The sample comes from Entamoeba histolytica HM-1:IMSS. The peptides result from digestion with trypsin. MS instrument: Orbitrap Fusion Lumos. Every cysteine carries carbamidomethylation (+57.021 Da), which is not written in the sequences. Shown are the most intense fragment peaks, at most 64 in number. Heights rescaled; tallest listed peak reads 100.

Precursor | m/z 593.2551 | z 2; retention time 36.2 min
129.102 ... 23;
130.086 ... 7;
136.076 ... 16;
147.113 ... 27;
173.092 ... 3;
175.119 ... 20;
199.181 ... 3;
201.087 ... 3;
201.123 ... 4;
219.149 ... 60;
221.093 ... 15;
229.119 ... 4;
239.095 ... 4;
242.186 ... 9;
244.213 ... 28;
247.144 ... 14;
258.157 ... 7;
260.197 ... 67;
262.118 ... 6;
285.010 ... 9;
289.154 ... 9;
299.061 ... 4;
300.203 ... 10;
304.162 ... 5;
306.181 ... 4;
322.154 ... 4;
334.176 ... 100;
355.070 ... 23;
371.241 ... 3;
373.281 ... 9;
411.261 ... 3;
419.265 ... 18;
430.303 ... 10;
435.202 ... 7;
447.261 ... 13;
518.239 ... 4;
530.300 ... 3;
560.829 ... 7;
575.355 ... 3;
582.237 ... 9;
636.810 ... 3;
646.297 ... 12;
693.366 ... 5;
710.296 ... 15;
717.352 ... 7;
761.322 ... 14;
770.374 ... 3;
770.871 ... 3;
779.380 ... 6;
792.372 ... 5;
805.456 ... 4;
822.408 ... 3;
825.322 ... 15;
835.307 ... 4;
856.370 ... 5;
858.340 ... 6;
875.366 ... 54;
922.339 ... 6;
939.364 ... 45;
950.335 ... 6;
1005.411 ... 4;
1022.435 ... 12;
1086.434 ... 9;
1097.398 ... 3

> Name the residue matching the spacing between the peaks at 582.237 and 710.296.
Gap: 128.059 | Match: glutamine (Q) | Residue mass: 128.059

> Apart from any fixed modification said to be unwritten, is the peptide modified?
Yes, the following: oxidation on M6.

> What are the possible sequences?
VFNDQM(+15.99)MER 0.95

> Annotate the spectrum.
175.119 = y1, 304.162 = y2, 435.202 = y3, 582.237 = y4, 710.296 = y5, 825.322 = y6, 939.364 = y7, 1086.434 = y8, 247.144 = b2, 518.239 = y4-CH4SO, 646.297 = y5-CH4SO, 761.322 = y6-CH4SO, 875.366 = y7-CH4SO, 922.339 = y7-NH3, 1022.435 = y8-CH4SO, 219.149 = a2

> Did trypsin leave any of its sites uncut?
Zero.